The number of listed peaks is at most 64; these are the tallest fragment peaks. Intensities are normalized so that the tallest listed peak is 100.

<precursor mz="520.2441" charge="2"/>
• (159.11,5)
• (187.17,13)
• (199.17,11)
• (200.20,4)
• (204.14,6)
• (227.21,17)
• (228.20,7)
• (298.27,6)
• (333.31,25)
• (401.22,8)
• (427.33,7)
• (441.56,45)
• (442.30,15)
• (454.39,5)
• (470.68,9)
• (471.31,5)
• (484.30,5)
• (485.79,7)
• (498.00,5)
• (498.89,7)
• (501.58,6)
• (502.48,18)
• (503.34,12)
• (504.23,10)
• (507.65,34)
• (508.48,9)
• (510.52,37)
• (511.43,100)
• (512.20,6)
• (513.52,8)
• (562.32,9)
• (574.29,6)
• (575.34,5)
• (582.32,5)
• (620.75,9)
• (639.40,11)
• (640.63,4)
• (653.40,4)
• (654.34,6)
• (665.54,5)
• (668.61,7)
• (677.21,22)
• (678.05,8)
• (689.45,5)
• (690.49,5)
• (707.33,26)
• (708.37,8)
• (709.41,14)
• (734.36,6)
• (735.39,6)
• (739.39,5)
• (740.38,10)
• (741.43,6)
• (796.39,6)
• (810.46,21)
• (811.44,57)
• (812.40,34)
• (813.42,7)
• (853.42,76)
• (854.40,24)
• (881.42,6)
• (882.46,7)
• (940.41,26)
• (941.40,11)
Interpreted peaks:
| m/z | ion |
|---|---|
| 333.31 | y2 |
| 562.32 | y4 |
| 709.41 | y5 |
| 796.39 | y6 |
| 853.42 | y7 |
| 427.33 | y7²⁺ |
| 940.41 | y8 |
| 470.68 | y8²⁺ |
| 187.17 | b2 |
| 707.33 | b7 |
| 574.29 | b6-H2O |
| 689.45 | b7-H2O |
| 511.43 | precursor-H2O²⁺ |
| 708.37 | b7 M+1 |
| 854.40 | y7 M+1 |
| 941.40 | y8 M+1 |
Hits:
  VSGSFNDWK | 99%
Chemical formula: C47H66N12O15
Error: -3.3 ppm
Share of listed intensity explained: 40%
Bond coverage: 6 of 8
Measured neutral mass: 1038.474 Da
Order not fixed by the main ion series: N6-D7, W8-K9

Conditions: organism=Magallana gigas. Sample details: material: gill mitochondria; extract: phosphoprotein-enriched mitochondrial proteins. Proteins were cut into peptides with trypsin. Fragment m/z values are accurate only to about 0.5.